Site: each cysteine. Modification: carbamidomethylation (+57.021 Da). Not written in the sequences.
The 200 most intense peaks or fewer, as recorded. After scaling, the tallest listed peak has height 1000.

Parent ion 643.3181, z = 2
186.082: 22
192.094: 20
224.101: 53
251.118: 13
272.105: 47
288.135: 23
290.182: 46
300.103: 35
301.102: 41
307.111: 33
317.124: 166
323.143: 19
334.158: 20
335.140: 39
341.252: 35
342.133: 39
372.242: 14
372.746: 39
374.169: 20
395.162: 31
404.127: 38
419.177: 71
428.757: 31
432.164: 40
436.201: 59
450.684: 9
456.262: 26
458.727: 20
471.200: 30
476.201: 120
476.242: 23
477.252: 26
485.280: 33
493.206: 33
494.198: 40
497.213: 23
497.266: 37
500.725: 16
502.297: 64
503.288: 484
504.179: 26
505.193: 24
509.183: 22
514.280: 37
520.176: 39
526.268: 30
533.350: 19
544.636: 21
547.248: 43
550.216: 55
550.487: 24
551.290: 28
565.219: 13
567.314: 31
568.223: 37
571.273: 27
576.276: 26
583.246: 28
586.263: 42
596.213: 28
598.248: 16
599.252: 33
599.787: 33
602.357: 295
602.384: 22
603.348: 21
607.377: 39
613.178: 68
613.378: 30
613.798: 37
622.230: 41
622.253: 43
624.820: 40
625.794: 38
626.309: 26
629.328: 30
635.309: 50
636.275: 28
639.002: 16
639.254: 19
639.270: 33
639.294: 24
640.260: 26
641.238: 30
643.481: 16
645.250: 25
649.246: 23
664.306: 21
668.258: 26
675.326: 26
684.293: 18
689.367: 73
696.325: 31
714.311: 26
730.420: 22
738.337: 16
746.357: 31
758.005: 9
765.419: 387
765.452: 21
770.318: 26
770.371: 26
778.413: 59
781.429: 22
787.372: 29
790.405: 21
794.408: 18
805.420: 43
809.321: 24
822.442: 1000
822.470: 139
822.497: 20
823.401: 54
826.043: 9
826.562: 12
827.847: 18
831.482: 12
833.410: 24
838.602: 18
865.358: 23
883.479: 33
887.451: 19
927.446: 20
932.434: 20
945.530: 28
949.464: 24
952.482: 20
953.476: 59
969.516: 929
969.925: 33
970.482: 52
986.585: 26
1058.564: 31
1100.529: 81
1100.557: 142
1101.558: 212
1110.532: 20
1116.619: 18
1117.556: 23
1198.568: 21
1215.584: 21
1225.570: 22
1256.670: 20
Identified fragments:
  186.082 b2
  300.103 b3-NH3
  317.124 b3
  485.280 y4-H2O
  503.288 y4
  504.179 b5-NH3
  602.357 y5
  765.419 y6
  805.420 y7-NH3
  822.442 y7
  952.482 y8-NH3
  969.516 y8
  1100.557 y9
Peptide: ANMFGYVNTLR
Confidence: 0.99
Modifications: none | Formula: C57H88N16O16S | Theoretical neutral mass: 1284.6285 Da | Mass error: -5.3 ppm | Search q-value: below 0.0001 | Protein's organism: Caulobacter vibrioides | Order not fixed by the main ion series: A1-N2, N8-R11

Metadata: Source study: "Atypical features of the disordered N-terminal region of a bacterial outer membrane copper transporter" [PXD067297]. The sample is from Caulobacter vibrioides NA1000. Sample details: strain: NA1000; medium: PYE. The sample was digested using trypsin. Which instrument? timsTOF Pro.